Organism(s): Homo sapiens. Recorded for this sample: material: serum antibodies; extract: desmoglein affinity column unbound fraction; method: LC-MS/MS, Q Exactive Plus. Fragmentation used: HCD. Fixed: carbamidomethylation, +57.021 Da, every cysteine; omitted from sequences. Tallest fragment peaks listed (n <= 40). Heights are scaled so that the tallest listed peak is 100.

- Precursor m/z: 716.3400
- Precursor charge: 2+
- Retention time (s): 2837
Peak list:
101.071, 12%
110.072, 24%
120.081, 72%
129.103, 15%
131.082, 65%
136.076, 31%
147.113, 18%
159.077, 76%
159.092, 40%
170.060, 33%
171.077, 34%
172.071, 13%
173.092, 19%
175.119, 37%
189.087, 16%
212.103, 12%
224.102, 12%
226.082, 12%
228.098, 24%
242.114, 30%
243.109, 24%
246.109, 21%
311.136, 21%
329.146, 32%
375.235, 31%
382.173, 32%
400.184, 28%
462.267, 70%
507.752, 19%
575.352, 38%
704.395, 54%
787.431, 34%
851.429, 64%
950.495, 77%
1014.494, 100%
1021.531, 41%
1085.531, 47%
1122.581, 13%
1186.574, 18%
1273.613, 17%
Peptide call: SASTAYM[+15.9949]ELSSLR (0.99)
Formula: C59H98N16O23S
Calculated mass: 1430.6711 Da
Mass error: -4.0 ppm
From protein: Immunoglobulin heavy variable 1-3 (IGHV1-3, A0A0C4DH29)
Position in protein: 94-106
Organism: Homo sapiens
Neutral mass: 1430.665 Da
Ions assigned:
y8	1014.494
y8-CH4SO	950.495
b2	159.077
y4	462.267
a2	131.082
y7	851.429
y6	704.395
y9	1085.531
y9-CH4SO	1021.531
y5	575.352
y1	175.119
y7-CH4SO	787.431
internal-ST-H2O	171.077
b4-H2O	329.146
y3	375.235
immonium Y	136.076
b5-H2O	400.184
b3-H2O	228.098
b3	246.109
internal-TA	173.092
y8++	507.752
y10	1186.574
y11	1273.613
internal-ST	189.087
y10-CH4SO	1122.581